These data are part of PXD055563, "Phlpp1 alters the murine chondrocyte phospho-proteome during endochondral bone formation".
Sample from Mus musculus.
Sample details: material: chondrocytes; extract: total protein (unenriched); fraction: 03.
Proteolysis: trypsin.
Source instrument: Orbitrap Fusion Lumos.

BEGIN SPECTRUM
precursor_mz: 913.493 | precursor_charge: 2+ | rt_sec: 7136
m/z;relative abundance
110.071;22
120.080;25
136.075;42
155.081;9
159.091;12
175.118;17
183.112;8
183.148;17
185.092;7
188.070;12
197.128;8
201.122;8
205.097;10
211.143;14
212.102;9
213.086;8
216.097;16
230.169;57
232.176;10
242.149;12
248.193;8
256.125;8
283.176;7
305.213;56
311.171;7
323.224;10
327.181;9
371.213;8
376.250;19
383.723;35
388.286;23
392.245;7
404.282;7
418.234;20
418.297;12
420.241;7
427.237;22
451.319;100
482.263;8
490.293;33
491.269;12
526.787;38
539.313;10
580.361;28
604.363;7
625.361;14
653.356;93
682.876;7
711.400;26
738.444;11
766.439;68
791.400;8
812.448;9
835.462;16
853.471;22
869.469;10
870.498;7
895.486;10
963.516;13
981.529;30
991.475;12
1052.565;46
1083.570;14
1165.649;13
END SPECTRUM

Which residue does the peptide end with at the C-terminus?
Tryptophan (W).

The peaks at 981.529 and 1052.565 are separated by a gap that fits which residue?
The distance between the peaks is 71.036, which fits the residue mass of alanine (A), 71.037.

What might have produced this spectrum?
[TMTpro]-ANYLSQALQAGTVW (confidence 99%)

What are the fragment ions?
b3 653.356
b4 766.439
intact tag 305.213
b7 1052.565
imm(Y) 136.075
b2 490.293
b6 981.529
b5 853.471
b1 376.250
b5-H2O 835.462
a3 625.361
b8 1165.649
b6-H2O 963.516
imm(W) 159.091
a4 738.444
y1 205.097

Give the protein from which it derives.
Aldehyde dehydrogenase, mitochondrial (Aldh2, P47738), residues 458 to 471.

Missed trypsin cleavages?
None were missed.

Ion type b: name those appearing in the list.
b1, b2, b3, b4, b5, b6, b7 and b8.

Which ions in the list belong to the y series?
y1.